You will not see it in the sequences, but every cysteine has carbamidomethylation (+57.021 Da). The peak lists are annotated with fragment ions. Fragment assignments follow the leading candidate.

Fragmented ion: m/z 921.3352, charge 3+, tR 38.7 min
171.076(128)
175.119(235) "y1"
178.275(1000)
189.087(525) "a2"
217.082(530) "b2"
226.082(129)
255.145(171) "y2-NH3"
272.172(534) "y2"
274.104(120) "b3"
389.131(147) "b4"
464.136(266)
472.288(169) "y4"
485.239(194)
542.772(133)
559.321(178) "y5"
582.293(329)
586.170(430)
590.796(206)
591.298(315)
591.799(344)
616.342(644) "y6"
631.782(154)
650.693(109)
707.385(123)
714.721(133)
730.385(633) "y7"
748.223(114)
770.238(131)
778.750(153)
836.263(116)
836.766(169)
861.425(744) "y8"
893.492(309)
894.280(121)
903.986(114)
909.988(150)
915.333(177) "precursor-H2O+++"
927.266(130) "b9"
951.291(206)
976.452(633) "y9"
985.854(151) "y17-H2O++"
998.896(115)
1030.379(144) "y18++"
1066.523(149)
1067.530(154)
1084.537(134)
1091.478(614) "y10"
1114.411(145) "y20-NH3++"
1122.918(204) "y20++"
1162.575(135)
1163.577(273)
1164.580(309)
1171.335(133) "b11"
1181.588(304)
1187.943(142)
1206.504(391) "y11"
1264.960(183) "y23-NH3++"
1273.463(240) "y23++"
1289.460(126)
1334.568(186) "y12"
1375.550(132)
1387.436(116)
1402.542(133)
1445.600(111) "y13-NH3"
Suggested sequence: SEGDEGQADEDEQQDDDMNGSSLPR, carrying a calcium ion in place of two protons (+37.947 Da) at an undetermined site (90%)
Organism: Saccharomyces cerevisiae
Measured neutral mass: 2760.984 Da

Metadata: The sample analysed here came from Saccharomyces cerevisiae. Recorded for this sample: run type: fraction series; material: purified MCM2-7 double hexamer-Sld3/Sld7 protein complex; treatment: BS3 crosslinking; dose: 5 mM BS3; extract: tryptic peptides, size exclusion enriched crosslinked peptides; fraction: SEC fraction 10. Protease: trypsin. Which instrument? Orbitrap Fusion Lumos.